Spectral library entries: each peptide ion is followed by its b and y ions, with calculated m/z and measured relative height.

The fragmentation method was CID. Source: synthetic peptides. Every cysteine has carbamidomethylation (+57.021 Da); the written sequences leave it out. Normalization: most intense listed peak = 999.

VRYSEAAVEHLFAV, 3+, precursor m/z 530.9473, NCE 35
189.123 <70> <y2>
389.198 <20> <b7²⁺>
407.727 <10> <y7²⁺>
438.732 <20> <b8²⁺>
478.764 <10> <y9²⁺>
503.254 <30> <b9²⁺>
571.783 <10> <b10²⁺>
628.325 <40> <b11²⁺>
701.859 <490> <b12²⁺>
715.377 <20> <y6>
737.378 <999> <b13²⁺>

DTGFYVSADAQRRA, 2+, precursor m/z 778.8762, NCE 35
421.172 <30> <b4>
437.728 <10> <y8²⁺>
530.316 <20> <y4>
568.794 <40> <y10²⁺>
584.235 <100> <b5>
601.353 <290> <y5>
642.328 <20> <y11²⁺>
656.302 <40> <b12²⁺>
670.839 <40> <y12²⁺>
683.304 <70> <b6>
716.380 <20> <y6>
721.363 <999> <y13²⁺>
734.352 <170> <b13²⁺>
770.336 <130> <b7>
841.373 <30> <b8>
874.449 <20> <y8>
956.400 <110> <b9>
1311.596 <20> <b12>

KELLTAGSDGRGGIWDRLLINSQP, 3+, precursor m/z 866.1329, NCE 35
371.229 <39> <b3>
484.313 <59> <b4>
585.361 <20> <b5>
621.336 <59> <y10²⁺>
656.398 <59> <b6>
678.367 <59> <b14²⁺>
713.419 <39> <b7>
734.899 <39> <y13²⁺>
771.407 <39> <b15²⁺>
784.456 <137> <y7>
800.451 <59> <b8>
812.950 <255> <y14²⁺>
828.921 <392> <b16²⁺>
841.460 <568> <y15²⁺>
898.974 <39> <y16²⁺>
906.971 <39> <b17²⁺>
915.478 <235> <b9>
940.557 <196> <y8>
942.490 <39> <y17²⁺>
963.513 <59> <b18²⁺>
971.000 <274> <y18²⁺>
972.500 <39> <b10>
1006.519 <235> <y19²⁺>
1020.055 <137> <b19²⁺>
1055.584 <59> <y9>
1057.043 <549> <y20²⁺>
1076.597 <235> <b20²⁺>
1113.585 <333> <y21²⁺>
1133.619 <216> <b21²⁺>
1170.127 <510> <y22²⁺>
1177.135 <274> <b22²⁺>
1185.622 <59> <b12>
1234.648 <568> <y23²⁺>
1241.664 <999> <y10>
1242.644 <235> <b13>

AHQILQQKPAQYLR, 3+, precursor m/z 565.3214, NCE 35
209.103 <190> <b2>
337.162 <100> <b3>
374.211 <90> <y6²⁺>
438.259 <40> <y7²⁺>
450.246 <80> <b4>
451.266 <30> <y3>
474.275 <20> <b8²⁺>
502.288 <10> <y8²⁺>
558.320 <80> <b10²⁺>
579.325 <20> <y4>
622.859 <90> <y10²⁺>
650.362 <30> <y5>
679.401 <310> <y11²⁺>
691.389 <70> <b6>
743.430 <999> <y12²⁺>
747.415 <569> <y6>
760.423 <10> <b13²⁺>
819.447 <120> <b7>
875.510 <30> <y7>
947.542 <20> <b8>
1003.568 <20> <y8>

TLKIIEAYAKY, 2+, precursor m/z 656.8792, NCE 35
215.139 <30> <b2>
310.176 <120> <y2>
343.234 <70> <b3>
381.213 <90> <y3>
456.318 <380> <b4>
466.776 <20> <b8²⁺>
544.277 <130> <y4>
549.813 <999> <y9²⁺>
566.342 <80> <b10²⁺>
569.402 <190> <b5>
606.355 <50> <y10²⁺>
615.314 <200> <y5>
698.445 <150> <b6>
744.356 <260> <y6>
769.482 <160> <b7>
857.440 <659> <y7>
932.545 <270> <b8>
970.524 <599> <y8>
1003.582 <739> <b9>
1098.619 <200> <y9>
1131.677 <80> <b10>

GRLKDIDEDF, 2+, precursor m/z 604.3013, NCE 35
214.130 <20> <b2>
281.113 <70> <y2>
327.214 <20> <b3>
342.214 <20> <b6²⁺>
399.727 <130> <b7²⁺>
410.156 <20> <y3>
441.198 <40> <y7²⁺>
455.309 <180> <b4>
464.248 <90> <b8²⁺>
521.762 <999> <b9²⁺>
525.183 <20> <y4>
570.336 <280> <b5>
638.267 <60> <y5>
683.420 <160> <b6>
798.447 <250> <b7>
881.389 <10> <y7>
927.489 <90> <b8>
994.473 <20> <y8>
1042.516 <20> <b9>

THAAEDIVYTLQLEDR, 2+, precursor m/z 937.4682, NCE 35
290.146 <30> <y2>
310.151 <90> <b3>
381.188 <60> <b4>
419.188 <60> <y3>
510.231 <110> <b5>
532.273 <160> <y4>
607.806 <50> <b11²⁺>
625.258 <230> <b6>
660.331 <220> <y5>
738.342 <500> <b7>
773.415 <250> <y6>
837.410 <719> <b8>
874.463 <490> <y7>
886.944 <130> <y15²⁺>
1000.473 <340> <b9>
1037.526 <999> <y8>
1101.521 <150> <b10>
1136.595 <749> <y9>
1214.605 <100> <b11>
1249.679 <270> <y10>
1342.664 <150> <b12>
1364.706 <340> <y11>
1455.748 <90> <b13>
1493.748 <200> <y12>
1564.785 <260> <y13>
1584.790 <50> <b14>
1635.822 <500> <y14>
1699.817 <60> <b15>

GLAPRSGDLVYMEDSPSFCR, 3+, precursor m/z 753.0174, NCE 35
333.655 <80> <y5²⁺>
335.150 <150> <y2>
377.171 <50> <y6²⁺>
434.238 <40> <b9²⁺>
482.218 <90> <y3>
483.772 <130> <b10²⁺>
495.304 <30> <b5>
499.206 <40> <y8²⁺>
564.726 <200> <y9²⁺>
565.304 <380> <b11²⁺>
569.250 <150> <y4>
582.336 <30> <b6>
630.824 <559> <b12²⁺>
639.357 <50> <b7>
646.258 <460> <y10²⁺>
666.303 <879> <y5>
695.345 <779> <b13²⁺>
796.375 <999> <b15²⁺>
809.847 <10> <y13²⁺>
838.358 <30> <y14²⁺>
844.901 <60> <b16²⁺>
867.468 <100> <b9>
868.362 <519> <y7>
881.874 <20> <y15²⁺>
888.417 <160> <b17²⁺>
959.925 <30> <y16²⁺>
961.951 <130> <b18²⁺>
966.537 <519> <b10>
997.404 <340> <y8>
1008.451 <110> <y17²⁺>
1041.967 <80> <b19²⁺>
1043.970 <60> <y18²⁺>
1100.512 <10> <y19²⁺>
1128.445 <150> <y9>
1129.600 <290> <b11>
1260.641 <50> <b12>
1291.508 <60> <y10>
1389.683 <20> <b13>
1390.577 <20> <y11>
1504.710 <20> <b14>
1591.742 <30> <b15>

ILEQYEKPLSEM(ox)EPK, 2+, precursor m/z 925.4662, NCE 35
356.218 <30> <b3>
373.208 <20> <y3>
484.277 <70> <b4>
501.269 <20> <b8²⁺>
520.244 <100> <y4>
537.779 <10> <y9²⁺>
601.327 <10> <b10²⁺>
602.300 <40> <y10²⁺>
647.340 <120> <b5>
649.286 <60> <y5>
665.848 <20> <b11²⁺>
683.832 <20> <y11²⁺>
736.318 <130> <y6>
739.366 <160> <b12²⁺>
747.861 <240> <y12²⁺>
776.383 <220> <b6>
803.887 <140> <b13²⁺>
812.382 <330> <y13²⁺>
849.402 <40> <y7>
852.413 <20> <b14²⁺>
868.924 <60> <y14²⁺>
904.477 <150> <b7>
946.455 <999> <y8>
1001.530 <20> <b8>
1074.550 <400> <y9>
1114.614 <80> <b9>
1201.646 <30> <b10>
1203.593 <250> <y10>
1330.689 <110> <b11>
1366.656 <190> <y11>
1477.724 <50> <b12>
1494.714 <20> <y12>
1606.767 <270> <b13>
1623.757 <30> <y13>

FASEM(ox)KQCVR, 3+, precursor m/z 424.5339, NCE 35
219.113 <100> <b2>
345.689 <40> <y5²⁺>
419.207 <480> <y6²⁺>
434.218 <10> <y3>
483.728 <20> <y7²⁺>
527.244 <999> <y8²⁺>
562.277 <130> <y4>